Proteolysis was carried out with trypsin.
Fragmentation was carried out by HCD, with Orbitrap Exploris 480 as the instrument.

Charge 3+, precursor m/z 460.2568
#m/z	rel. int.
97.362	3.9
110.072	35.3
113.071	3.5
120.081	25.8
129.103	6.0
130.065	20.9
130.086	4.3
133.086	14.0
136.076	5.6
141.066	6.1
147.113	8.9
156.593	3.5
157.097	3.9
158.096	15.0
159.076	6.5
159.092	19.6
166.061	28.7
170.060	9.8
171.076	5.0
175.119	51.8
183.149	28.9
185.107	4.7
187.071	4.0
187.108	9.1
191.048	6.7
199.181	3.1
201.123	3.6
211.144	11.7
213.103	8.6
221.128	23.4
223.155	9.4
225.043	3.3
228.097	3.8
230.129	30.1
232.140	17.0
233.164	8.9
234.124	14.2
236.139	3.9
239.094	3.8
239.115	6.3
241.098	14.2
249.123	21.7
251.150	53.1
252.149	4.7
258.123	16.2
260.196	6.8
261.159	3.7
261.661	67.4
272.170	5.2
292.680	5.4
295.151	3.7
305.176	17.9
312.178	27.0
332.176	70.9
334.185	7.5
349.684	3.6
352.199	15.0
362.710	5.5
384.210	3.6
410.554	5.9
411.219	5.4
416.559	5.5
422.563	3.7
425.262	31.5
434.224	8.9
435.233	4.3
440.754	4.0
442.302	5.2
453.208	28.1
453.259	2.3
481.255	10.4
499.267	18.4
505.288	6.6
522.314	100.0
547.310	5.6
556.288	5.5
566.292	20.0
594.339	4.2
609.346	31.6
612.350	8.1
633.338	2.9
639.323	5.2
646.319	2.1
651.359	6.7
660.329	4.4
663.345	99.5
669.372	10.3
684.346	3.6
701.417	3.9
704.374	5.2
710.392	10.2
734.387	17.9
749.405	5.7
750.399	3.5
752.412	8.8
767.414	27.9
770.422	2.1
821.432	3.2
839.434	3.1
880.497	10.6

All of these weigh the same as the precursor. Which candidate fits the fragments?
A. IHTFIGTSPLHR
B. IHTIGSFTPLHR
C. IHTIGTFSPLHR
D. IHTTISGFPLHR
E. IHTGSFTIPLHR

The answer is IHTFIGTSPLHR, option A.

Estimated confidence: 0.99
Fragment matches: 175.119 y1, 312.178 y2, 156.593 y2 2+, 425.262 y3, 522.314 y4, 261.661 y4 2+, 609.346 y5, 305.176 y5 2+, 710.392 y6, 767.414 y7, 384.210 y7 2+, 880.497 y8, 440.754 y8 2+, 633.338 y11 2+, 422.563 y11 3+, 251.150 b2, 352.199 b3, 499.267 b4, 612.350 b5, 669.372 b6, 770.422 b7, 295.151 y2-NH3, 505.288 y4-NH3, 749.405 y7-H2O, 334.185 b3-H2O, 481.255 b4-H2O, 594.339 b5-H2O, 651.359 b6-H2O, 752.412 b7-H2O, 839.434 b8-H2O, 223.155 a2, 141.066 int. GT-H2O, 159.076 int. GT, 183.149 int. PL-CO, 211.144 int. PL, 221.128 int. TF-CO, 233.164 int. FI-CO, 239.115 int. HT, 249.123 int. TF, 261.159 int. FI, 435.233 int. SPLH, 110.072 imm. H, 120.081 imm. F
Likely co-fragmented peptide: WAPIYDR [z=2] - 258.123 b2, 453.208 y3, 566.292 y4, 663.345 y5, 734.387 y6